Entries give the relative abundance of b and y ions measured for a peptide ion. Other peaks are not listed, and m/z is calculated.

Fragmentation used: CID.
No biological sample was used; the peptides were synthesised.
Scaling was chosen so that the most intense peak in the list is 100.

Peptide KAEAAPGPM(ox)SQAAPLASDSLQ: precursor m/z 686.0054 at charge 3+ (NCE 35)
> 200.139; 1 = b2
> 260.160; 2 = y2
> 313.169; 1 = b7++
> 329.182; 1 = b3
> 347.193; 1 = y3
> 361.695; 1 = b8++
> 400.219; 3 = b4
> 435.213; 1 = b9++
> 462.219; 1 = y4
> 471.256; 19 = b5
> 478.729; 1 = b10++
> 542.758; 4 = b11++
> 549.251; 5 = y5
> 568.309; 1 = b6
> 578.277; 11 = b12++
> 613.795; 34 = b13++
> 620.289; 4 = y6
> 625.330; 3 = b7
> 662.322; 2 = b14++
> 718.864; 4 = b15++
> 722.383; 1 = b8
> 733.373; 1 = y7
> 754.382; 9 = b16++
> 797.898; 4 = b17++
> 830.425; 26 = y8
> 855.412; 6 = b18++
> 869.419; 1 = b9
> 898.928; 15 = b19++
> 901.463; 8 = y9
> 955.470; 100 = b20++
> 956.451; 34 = b10
> 972.500; 3 = y10
> 1084.509; 1 = b11
> 1100.558; 1 = y11
> 1155.546; 4 = b12
> 1187.590; 1 = y12
> 1226.583; 3 = b13
> 1323.636; 1 = b14
> 1488.700; 1 = y15
> 1507.757; 1 = b16

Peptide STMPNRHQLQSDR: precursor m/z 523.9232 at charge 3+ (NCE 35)
> 175.119; 6 = y1
> 189.087; 2 = b2
> 189.093; 2 = y3++
> 253.122; 1 = y4++
> 290.146; 1 = y2
> 309.664; 1 = y5++
> 320.127; 1 = b3
> 344.166; 1 = b6++
> 373.693; 3 = y6++
> 377.178; 3 = y3
> 412.695; 5 = b7++
> 442.223; 3 = y7++
> 476.725; 14 = b8++
> 505.237; 15 = y4
> 520.273; 1 = y8++
> 531.223; 1 = b5
> 533.267; 1 = b9++
> 577.295; 4 = y9++
> 597.296; 2 = b10++
> 618.321; 10 = y5
> 625.821; 100 = y10++
> 687.324; 1 = b6
> 691.341; 33 = y11++
> 698.325; 15 = b12++
> 741.865; 1 = y12++
> 746.379; 3 = y6
> 824.383; 2 = b7
> 883.438; 1 = y7
> 952.442; 1 = b8

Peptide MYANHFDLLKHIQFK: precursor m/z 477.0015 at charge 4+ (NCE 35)
> 147.113; 1 = y1
> 211.624; 1 = y3++
> 224.799; 1 = y5+++
> 268.166; 2 = y4++
> 294.181; 1 = y2
> 295.111; 5 = b2
> 305.192; 1 = y7+++
> 309.129; 1 = b5++
> 336.695; 9 = y5++
> 342.887; 1 = y8+++
> 366.148; 1 = b3
> 381.229; 1 = y9+++
> 382.663; 1 = b6++
> 400.742; 1 = y6++
> 411.874; 1 = b10+++
> 430.252; 1 = y10+++
> 440.176; 1 = b7++
> 457.285; 1 = y7++
> 457.561; 1 = b11+++
> 495.255; 1 = b12+++
> 496.718; 1 = b8++
> 513.827; 6 = y8++
> 513.953; 6 = y12+++
> 535.324; 1 = y4
> 537.632; 60 = y13+++
> 537.942; 60 = b13+++
> 553.260; 1 = b9++
> 571.340; 4 = y9++
> 591.986; 100 = y14+++
> 617.250; 1 = b5
> 617.308; 1 = b10++
> 644.874; 4 = y10++
> 672.383; 2 = y5
> 685.837; 1 = b11++
> 713.404; 1 = y11++
> 742.379; 1 = b12++
> 770.425; 1 = y12++
> 800.478; 1 = y6
> 805.944; 1 = y13++
> 806.409; 1 = b13++
> 879.345; 1 = b7
> 887.475; 1 = y14++
> 913.562; 1 = y7
> 992.429; 1 = b8
> 1105.514; 1 = b9

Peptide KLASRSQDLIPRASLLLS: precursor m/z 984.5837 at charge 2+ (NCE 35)
> 332.218; 1 = y3
> 400.255; 1 = b4
> 445.302; 1 = y4
> 485.308; 1 = y9++
> 500.283; 1 = b9++
> 532.334; 1 = y5
> 556.357; 4 = b5
> 599.364; 1 = y11++
> 603.371; 1 = y6
> 605.351; 1 = b11++
> 643.389; 1 = b6
> 663.393; 1 = y12++
> 683.402; 4 = b12++
> 718.920; 1 = b13++
> 759.472; 1 = y7
> 762.436; 2 = b14++
> 771.447; 3 = b7
> 784.960; 1 = y14++
> 818.978; 5 = b15++
> 828.476; 2 = y15++
> 856.525; 22 = y8
> 875.520; 12 = b16++
> 886.474; 98 = b8
> 920.536; 5 = y17++
> 932.062; 48 = b17++
> 969.609; 10 = y9
> 999.558; 6 = b9
> 1082.693; 100 = y10
> 1112.642; 20 = b10
> 1197.720; 4 = y11
> 1209.695; 1 = b11
> 1325.779; 2 = y12
> 1365.796; 1 = b12
> 1412.811; 10 = y13
> 1436.833; 1 = b13
> 1523.865; 1 = b14
> 1636.949; 1 = b15
> 1655.944; 1 = y15
> 1726.981; 1 = y16
> 1840.065; 1 = y17

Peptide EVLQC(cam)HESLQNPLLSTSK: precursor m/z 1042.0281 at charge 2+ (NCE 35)
> 335.193; 9 = y3
> 342.202; 10 = b3
> 422.225; 39 = y4
> 470.261; 9 = b4
> 494.277; 6 = y9++
> 535.309; 29 = y5
> 548.758; 2 = b9++
> 594.335; 4 = y11++
> 630.292; 12 = b5
> 648.393; 16 = y6
> 718.335; 10 = b12++
> 727.386; 24 = y13++
> 745.445; 94 = y7
> 767.350; 25 = b6
> 774.877; 9 = b13++
> 807.401; 25 = y14++
> 831.419; 13 = b14++
> 859.488; 52 = y8
> 871.431; 23 = y15++
> 874.935; 10 = b15++
> 896.393; 48 = b7
> 925.459; 13 = b16++
> 927.973; 72 = y16++
> 977.507; 59 = y17++
> 983.425; 23 = b8
> 987.547; 100 = y9
> 1096.509; 18 = b9
> 1100.631; 30 = y10
> 1187.663; 72 = y11
> 1224.568; 37 = b10
> 1316.706; 53 = y12
> 1338.611; 61 = b11
> 1435.663; 9 = b12
> 1453.765; 41 = y13
> 1548.748; 28 = b13
> 1613.795; 27 = y14
> 1661.832; 46 = b14
> 1741.854; 4 = y15
> 1748.864; 8 = b15
> 1849.911; 2 = b16
> 1936.943; 3 = b17

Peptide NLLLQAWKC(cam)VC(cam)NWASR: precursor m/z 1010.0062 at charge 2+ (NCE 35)
> 333.188; 4 = y3
> 341.218; 20 = b3
> 454.302; 7 = b4
> 484.290; 1 = b8++
> 519.267; 7 = y4
> 526.724; 3 = y8++
> 564.305; 6 = b9++
> 582.361; 9 = b5
> 613.839; 5 = b10++
> 633.310; 11 = y5
> 653.398; 20 = b6
> 719.329; 9 = y11++
> 750.876; 7 = b12++
> 783.359; 16 = y12++
> 793.341; 35 = y6
> 839.477; 46 = b7
> 839.901; 46 = y13++
> 843.916; 17 = b13++
> 879.434; 22 = b14++
> 892.409; 24 = y7
> 896.443; 41 = y14++
> 952.985; 26 = y15++
> 967.572; 70 = b8
> 1052.440; 100 = y8
> 1127.603; 15 = b9
> 1180.535; 69 = y9
> 1226.671; 16 = b10
> 1366.614; 68 = y10
> 1386.702; 7 = b11
> 1437.651; 66 = y11
> 1500.745; 6 = b12
> 1565.710; 32 = y12
> 1678.794; 11 = y13
> 1686.824; 4 = b13
> 1757.861; 3 = b14
> 1791.878; 2 = y14
> 1844.893; 5 = b15

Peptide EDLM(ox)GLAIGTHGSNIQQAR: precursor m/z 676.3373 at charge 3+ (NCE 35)
> 245.077; 2 = b2
> 246.156; 1 = y2
> 251.640; 1 = y4++
> 308.182; 1 = y5++
> 358.161; 1 = b3
> 365.204; 1 = y6++
> 374.215; 3 = y3
> 408.720; 1 = y7++
> 437.230; 1 = y8++
> 502.273; 9 = y4
> 505.196; 3 = b4
> 505.760; 15 = y9++
> 556.284; 7 = y10++
> 562.218; 3 = b5
> 577.779; 2 = b11++
> 584.794; 79 = y11++
> 606.290; 1 = b12++
> 615.357; 4 = y5
> 641.337; 48 = y12++
> 706.827; 1 = b14++
> 729.400; 12 = y6
> 733.397; 11 = y14++
> 746.339; 3 = b7
> 761.908; 100 = y15++
> 763.369; 31 = b15++
> 816.432; 7 = y7
> 827.399; 1 = b16++
> 835.426; 19 = y16++
> 859.423; 4 = b8
> 873.454; 17 = y8
> 891.968; 5 = y17++
> 916.444; 2 = b9
> 926.947; 1 = b18++
> 949.481; 1 = y18++
> 1010.513; 5 = y9
> 1017.492; 1 = b10
> 1111.560; 1 = y10
> 1154.551; 1 = b11
> 1168.582; 2 = y11
> 1281.666; 1 = y12
> 1412.647; 1 = b14
> 1525.732; 1 = b15

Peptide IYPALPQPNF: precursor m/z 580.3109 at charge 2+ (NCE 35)
> 166.086; 2 = y1
> 277.155; 3 = b2
> 280.129; 1 = y2
> 374.207; 1 = b3
> 377.182; 23 = y3
> 445.245; 3 = b4
> 505.241; 4 = y4
> 558.329; 100 = b5
> 602.293; 69 = y5
> 655.381; 2 = b6
> 715.377; 4 = y6
> 783.440; 20 = b7
> 880.493; 1 = b8
> 883.467; 7 = y8
> 994.536; 4 = b9
> 1046.531; 1 = y9

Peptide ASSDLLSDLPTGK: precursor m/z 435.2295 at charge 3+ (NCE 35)
> 147.113; 6 = y1
> 153.095; 1 = y3++
> 159.076; 20 = b2
> 201.621; 3 = y4++
> 204.134; 2 = y2
> 246.108; 2 = b3
> 258.163; 5 = y5++
> 305.182; 13 = y3
> 359.193; 63 = y7++
> 361.135; 17 = b4
> 402.235; 90 = y4
> 415.735; 32 = y8++
> 472.277; 4 = y9++
> 474.219; 83 = b5
> 515.319; 15 = y5
> 529.790; 5 = y10++
> 573.306; 44 = y11++
> 587.304; 68 = b6
> 616.822; 8 = y12++
> 630.346; 29 = y6
> 674.336; 8 = b7
> 717.378; 54 = y7
> 789.362; 100 = b8
> 902.447; 6 = b9